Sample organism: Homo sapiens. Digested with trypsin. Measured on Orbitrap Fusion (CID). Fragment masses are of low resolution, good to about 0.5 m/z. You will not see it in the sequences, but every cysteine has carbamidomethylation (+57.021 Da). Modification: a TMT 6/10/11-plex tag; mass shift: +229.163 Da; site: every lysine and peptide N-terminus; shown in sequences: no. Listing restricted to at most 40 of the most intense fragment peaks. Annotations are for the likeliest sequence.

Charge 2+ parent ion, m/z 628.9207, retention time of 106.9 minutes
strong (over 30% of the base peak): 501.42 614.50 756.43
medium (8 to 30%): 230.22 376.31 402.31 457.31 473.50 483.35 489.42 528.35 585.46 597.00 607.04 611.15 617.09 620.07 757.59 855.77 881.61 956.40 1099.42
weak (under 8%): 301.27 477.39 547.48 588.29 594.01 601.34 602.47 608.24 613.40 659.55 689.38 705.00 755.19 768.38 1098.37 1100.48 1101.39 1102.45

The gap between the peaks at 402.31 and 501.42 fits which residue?
A gap of 99.11 fits valine (V), residue mass 99.07.

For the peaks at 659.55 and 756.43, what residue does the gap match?
Observed difference: 96.88. Matching residue: proline (P). Residue mass: 97.05.

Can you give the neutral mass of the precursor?
The value is 1255.827 Da, the product of (m/z − 1.00728) and 2.

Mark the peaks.
b1 at 301.27, y1 at 376.31, b2 at 402.31, a3 at 473.50, b3-H2O at 483.35, y2 at 489.42, b3 at 501.42, y3-NH3 at 585.46, y3 at 602.47, prec-H2O++ at 620.07, y4 at 659.55, y5 at 756.43, y5 iso1 at 757.59, b6 at 768.38, y6 at 855.77, b7 at 881.61

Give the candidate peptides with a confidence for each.
ATVPGLLK
Probability correct: 99%
Other possibilities: -

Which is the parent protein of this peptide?
Myeloid-associated differentiation marker (MYADM, Q96S97), residues 170 to 177.

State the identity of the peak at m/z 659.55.
That's y4 at m/z 659.55, in other words the last 4 residues (GLLK), charge 1+.

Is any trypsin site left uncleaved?
No missed cleavages.

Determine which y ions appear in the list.
y1, y2, y3, y4, y5 and y6.